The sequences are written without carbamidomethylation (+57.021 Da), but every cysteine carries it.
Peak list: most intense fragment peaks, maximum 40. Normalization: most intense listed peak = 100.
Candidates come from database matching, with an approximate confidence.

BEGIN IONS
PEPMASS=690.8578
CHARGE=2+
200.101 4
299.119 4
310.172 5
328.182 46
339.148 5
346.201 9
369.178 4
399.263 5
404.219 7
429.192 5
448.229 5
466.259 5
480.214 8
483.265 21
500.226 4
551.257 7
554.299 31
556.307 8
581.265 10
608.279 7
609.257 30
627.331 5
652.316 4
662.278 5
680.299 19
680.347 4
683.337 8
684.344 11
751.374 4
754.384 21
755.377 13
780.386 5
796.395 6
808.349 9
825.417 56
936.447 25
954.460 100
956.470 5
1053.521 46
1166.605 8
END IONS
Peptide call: VDLVEAAEAHAQK - 99%
Precursor mass error: -2.5 ppm
Matched intensity: 67%
Bonds covered: 9 of 12
Order not fixed by the main ion series: V1-D2, A11-K13
Marked peaks: 200.101 -> int(AQ); 310.172 -> b3-H2O; 328.182 -> b3; 346.201 -> y3; 369.178 -> y7-NH3^2; 483.265 -> y4; 554.299 -> y5; 627.331 -> b6; 680.347 -> b7-H2O; 683.337 -> y6; 754.384 -> y7; 825.417 -> y8; 936.447 -> y9-H2O; 954.460 -> y9; 1053.521 -> y10; 1166.605 -> y11

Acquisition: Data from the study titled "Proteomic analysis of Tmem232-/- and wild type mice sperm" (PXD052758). The sample material stems from Mus musculus. Protease: trypsin. Run on timsTOF Pro. Processing: isotope clusters collapsed and converted to charge 1; other peaks left as measured.